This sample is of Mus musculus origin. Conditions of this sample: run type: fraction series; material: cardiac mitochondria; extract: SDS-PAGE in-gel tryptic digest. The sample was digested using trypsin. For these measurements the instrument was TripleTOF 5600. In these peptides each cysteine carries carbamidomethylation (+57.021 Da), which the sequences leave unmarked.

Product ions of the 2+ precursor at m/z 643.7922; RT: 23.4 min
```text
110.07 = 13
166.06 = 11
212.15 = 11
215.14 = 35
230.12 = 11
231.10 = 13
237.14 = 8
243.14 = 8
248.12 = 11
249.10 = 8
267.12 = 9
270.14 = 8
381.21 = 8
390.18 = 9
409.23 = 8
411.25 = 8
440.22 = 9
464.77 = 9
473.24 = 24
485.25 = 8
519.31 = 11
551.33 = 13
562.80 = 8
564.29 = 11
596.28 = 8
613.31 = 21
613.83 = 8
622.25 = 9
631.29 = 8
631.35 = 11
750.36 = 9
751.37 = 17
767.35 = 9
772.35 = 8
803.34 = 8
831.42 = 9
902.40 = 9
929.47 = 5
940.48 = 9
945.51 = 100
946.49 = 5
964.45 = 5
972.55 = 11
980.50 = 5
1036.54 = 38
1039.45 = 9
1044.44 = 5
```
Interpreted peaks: 110.07 = imm H, 215.14 = a(2), 230.12 = y(2)-H2O, 231.10 = y(2)-NH3, 243.14 = b(2), 248.12 = y(2), 390.18 = b(3), 440.22 = y(7)-H2O++, 596.28 = y(5)-NH3, 750.36 = y(6), 803.34 = b(6), 902.40 = b(7), 1039.45 = b(8), 1044.44 = y(8)
Likeliest peptide: ELM(+15.99)FHEVHQT - fairly high, 90%
Modifications: oxidation on M3
Chemical formula: C56H83N15O18S
Calculated monoisotopic mass: 1285.5761 Da
Mass error: -4.9 ppm
Share of listed intensity explained: 26%
Backbone bonds with an ion: 6 of 9
Protein's organism: Mus musculus
Neutral mass: 1285.570 Da
Order not shown by the fragments: E1-L2, H5-E6, Q9-T10